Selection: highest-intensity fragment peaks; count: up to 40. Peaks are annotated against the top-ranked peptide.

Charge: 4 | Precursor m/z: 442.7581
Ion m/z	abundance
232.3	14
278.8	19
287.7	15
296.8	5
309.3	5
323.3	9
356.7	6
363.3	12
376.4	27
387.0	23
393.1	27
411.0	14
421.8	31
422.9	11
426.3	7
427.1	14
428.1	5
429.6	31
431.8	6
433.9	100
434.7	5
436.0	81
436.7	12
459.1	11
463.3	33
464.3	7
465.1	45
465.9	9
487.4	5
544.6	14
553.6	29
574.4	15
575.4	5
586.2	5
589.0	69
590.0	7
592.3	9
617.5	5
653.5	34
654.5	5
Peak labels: y1 (376.4), y2 (463.3), y2^2+ (232.3), y3 (592.3), y3^2+ (296.8), y6^2+ (426.3), b5^2+ (411.0), b8^2+ (553.6), b9^2+ (589.0), b9^3+ (393.1), b10^2+ (653.5), b10^3+ (436.0), b11^3+ (465.1), y3-18 (574.4), y2 13C (464.3), y3-18 13C (575.4)
Candidate sequences:
#1 (+229.16)-ISRPHPSTAESK(+229.16) [99%]
Modified residues: a TMT 6/10/11-plex tag on the N-terminus and a TMT 6/10/11-plex tag on K12
Chemical formula: C71[13C]8H132N20[15N]2O23
Mass error: -0.7 ppm
Share of listed intensity explained: 54%
Backbone bonds with an ion: 6 of 11
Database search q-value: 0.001
Protein match: La-related protein 4 (LARP4, Q71RC2)
Taxon: Homo sapiens
Precursor neutral mass: 1767.003 Da

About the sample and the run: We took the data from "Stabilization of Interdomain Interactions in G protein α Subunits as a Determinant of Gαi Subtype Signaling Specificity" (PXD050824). Species sampled: Homo sapiens. The sample was digested using trypsin. Fragmentation by CID; spectra measured on Orbitrap Fusion. Fragment tolerance: 0.5 m/z.